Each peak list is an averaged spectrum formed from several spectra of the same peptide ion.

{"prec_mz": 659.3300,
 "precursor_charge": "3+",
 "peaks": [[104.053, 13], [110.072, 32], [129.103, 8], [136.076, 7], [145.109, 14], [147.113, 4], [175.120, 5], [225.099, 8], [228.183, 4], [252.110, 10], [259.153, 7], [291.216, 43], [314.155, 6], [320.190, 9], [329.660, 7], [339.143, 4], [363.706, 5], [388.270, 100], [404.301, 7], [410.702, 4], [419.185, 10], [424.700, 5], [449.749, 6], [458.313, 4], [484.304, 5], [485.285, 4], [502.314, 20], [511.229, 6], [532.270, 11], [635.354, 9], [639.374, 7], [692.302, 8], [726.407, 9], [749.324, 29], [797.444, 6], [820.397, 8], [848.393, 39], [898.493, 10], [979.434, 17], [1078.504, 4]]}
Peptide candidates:
1) [iTRAQ4plex]-NC[Carbamidomethyl]LC[Carbamidomethyl]GVMVTASHNPK[iTRAQ4plex], very high, 99%
PTMs: an iTRAQ 4-plex tag on the N-terminus, carbamidomethylation on C2, carbamidomethylation on C4 and an iTRAQ 4-plex tag on K15 | Molecular formula: C76[13C]6H138N24[15N]2O24S3 | Theoretical neutral mass: 1974.9681 Da | Share of listed intensity explained: 85% | Residues whose order the peaks leave open: none
Assigned peaks: 388.270 [y(2)], 291.216 [y(1)], 848.393 [b(6)], 110.072 [imm H], 749.324 [b(5)], 502.314 [y(3)], 979.434 [b(7)], 145.109 [cleaved tag], 104.053 [imm M], 532.270 [b(3)], 419.185 [b(2)], 252.110 [int. HN], 898.493 [y(7)], 320.190 [y(4)++], 726.407 [y(5)], 692.302 [b(4)], 820.397 [a(6)], 225.099 [int. SH], 259.153 [b(1)], 639.374 [y(4)], 797.444 [y(6)], 449.749 [y(7)++], 363.706 [y(5)++], 484.304 [y(3)-H2O], 485.285 [y(3)-NH3], 339.143 [int. SHN], 1078.504 [b(8)]

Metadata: Organism: Plasmodium falciparum. Precursor fragmentation: HCD.